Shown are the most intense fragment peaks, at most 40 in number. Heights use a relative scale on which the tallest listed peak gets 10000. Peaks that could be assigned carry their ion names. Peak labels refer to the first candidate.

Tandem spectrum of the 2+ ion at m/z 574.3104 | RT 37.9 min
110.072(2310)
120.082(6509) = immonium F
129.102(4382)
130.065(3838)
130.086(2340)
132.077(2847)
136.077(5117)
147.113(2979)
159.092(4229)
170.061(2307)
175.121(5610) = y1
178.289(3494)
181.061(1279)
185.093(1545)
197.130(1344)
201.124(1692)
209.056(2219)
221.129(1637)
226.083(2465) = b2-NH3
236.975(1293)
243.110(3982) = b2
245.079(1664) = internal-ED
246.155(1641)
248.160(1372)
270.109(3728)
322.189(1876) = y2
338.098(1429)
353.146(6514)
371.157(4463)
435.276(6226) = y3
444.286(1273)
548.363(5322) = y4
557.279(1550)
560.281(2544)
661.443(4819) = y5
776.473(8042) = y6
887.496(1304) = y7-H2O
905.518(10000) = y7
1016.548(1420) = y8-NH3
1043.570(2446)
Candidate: NQEDIILFR
Chance of being right: 0.70
Other candidates: NQEDILLFR (prob. 0.30)
I/L variants: identical fragment masses.
Observed mass: 1146.606 Da

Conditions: Organism: Mus musculus. Recorded for this sample: strain: HEK293T; material: immunoprecipitate from cells. Digestion protease: trypsin. For these measurements the instrument was Orbitrap Fusion Lumos and fragmentation was done by HCD.